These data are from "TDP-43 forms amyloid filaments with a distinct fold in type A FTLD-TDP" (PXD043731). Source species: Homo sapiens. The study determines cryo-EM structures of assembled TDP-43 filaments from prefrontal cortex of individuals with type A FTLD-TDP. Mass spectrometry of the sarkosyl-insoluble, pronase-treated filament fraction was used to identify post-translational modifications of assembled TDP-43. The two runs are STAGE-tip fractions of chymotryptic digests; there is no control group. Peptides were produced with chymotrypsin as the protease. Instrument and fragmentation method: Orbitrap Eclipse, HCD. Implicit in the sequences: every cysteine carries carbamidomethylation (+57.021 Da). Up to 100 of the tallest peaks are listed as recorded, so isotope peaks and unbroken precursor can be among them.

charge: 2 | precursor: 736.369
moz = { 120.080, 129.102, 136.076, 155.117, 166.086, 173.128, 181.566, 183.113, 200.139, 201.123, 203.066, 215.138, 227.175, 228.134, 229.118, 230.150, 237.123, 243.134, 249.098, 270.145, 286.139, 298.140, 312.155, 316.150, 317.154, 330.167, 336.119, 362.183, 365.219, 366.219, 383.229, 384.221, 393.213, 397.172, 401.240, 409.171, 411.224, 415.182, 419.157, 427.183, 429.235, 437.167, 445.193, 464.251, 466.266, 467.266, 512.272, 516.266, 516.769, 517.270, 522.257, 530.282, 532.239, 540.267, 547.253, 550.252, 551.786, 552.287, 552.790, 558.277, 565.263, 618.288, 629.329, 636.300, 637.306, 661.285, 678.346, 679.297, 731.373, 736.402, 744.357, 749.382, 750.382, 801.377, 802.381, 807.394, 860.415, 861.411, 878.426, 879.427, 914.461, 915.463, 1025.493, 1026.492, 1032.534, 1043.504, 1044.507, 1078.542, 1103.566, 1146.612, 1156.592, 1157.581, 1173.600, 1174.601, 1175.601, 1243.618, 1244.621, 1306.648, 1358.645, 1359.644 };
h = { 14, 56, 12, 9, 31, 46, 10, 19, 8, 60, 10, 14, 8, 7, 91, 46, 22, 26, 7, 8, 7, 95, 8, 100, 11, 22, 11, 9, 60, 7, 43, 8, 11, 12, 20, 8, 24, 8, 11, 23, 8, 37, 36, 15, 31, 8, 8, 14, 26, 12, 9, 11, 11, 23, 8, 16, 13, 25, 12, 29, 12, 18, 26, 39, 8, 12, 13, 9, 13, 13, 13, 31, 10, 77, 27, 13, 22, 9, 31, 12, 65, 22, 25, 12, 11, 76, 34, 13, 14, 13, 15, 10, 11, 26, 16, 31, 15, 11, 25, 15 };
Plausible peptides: {"LDSIELGDYTKAF": 0.99}
Modified residues: none | Elemental formula: C67H102N14O23 | From protein: Ankyrin repeat and sterile alpha motif domain-containing protein 1B (ANKS1B, Q7Z6G8) | Residues: 893-905 | Organism: Homo sapiens | Precursor neutral mass: 1470.723 Da
Labelled peaks: 120.080 [Imm-F]; 136.076 [Imm-Y]; 166.086 [y1]; 200.139 [KA internal]; 201.123 [a2]; 203.066 [DS internal]; 215.138 [IE-CO internal]; 229.118 [b2]; 230.150 [TK internal]; 237.123 [y2]; 243.134 [IE internal]; 286.139 [LGD internal]; 298.140 [b3-H2O]; 312.155 [SIE-H2O internal]; 316.150 [b3]; 317.154 [b3+i]; 330.167 [SIE internal]; 336.119 [GDY internal]; 365.219 [y3]; 366.219 [y3+i]; 393.213 [YTK internal]; 401.240 [a4]; 411.224 [b4-H2O]; 415.182 [ELGD internal]; 429.235 [b4]; 437.167 [GDYT internal]; 445.193 [DSIE internal]; 464.251 [YTKA internal]; 466.266 [y4]; 467.266 [y4+i]; 522.257 [y9²⁺]; 530.282 [a5]; 540.267 [b5-H2O]; 558.277 [b5]; 629.329 [y5]; 744.357 [y6]; 801.377 [y7]; 802.381 [y7+i]; 914.461 [y8]; 915.463 [y8+i]; 1025.493 [y9-H2O]; 1026.492 [y9-H2O+i]; 1043.504 [y9]; 1044.507 [y9+i]; 1156.592 [y10]; 1243.618 [y11]; 1244.621 [y11+i]; 1306.648 [b12]; 1358.645 [y12]; 1359.644 [y12+i]